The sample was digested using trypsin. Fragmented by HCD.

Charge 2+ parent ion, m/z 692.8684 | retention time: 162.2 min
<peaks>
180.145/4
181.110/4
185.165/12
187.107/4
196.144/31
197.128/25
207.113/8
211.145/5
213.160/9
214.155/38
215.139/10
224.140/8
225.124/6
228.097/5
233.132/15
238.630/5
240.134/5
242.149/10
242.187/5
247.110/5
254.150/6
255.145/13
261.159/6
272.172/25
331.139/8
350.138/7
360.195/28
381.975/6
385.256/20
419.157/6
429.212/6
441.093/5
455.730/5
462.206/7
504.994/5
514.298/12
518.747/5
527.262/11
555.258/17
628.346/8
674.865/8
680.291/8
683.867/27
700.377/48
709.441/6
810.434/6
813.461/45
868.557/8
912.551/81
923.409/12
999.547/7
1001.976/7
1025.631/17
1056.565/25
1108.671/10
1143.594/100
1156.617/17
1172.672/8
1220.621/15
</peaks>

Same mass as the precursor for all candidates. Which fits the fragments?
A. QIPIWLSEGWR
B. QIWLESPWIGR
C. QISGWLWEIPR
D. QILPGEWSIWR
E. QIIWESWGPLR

QISGWLWEIPR, listed as C.

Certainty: fairly confident
Explained peaks: internal-IP = 211.145; a2 = 214.155; b2-H2O = 224.140; b2-NH3 = 225.124; b2 = 242.149; y2-NH3 = 255.145; y2 = 272.172; internal-SGW = 331.139; y3 = 385.256; internal-LWE = 429.212; y4 = 514.298; b5-NH3 = 555.258; prec-H2O²⁺ = 683.867; y5 = 700.377; y6 = 813.461; y7 = 999.547; y8 = 1056.565; y9 = 1143.594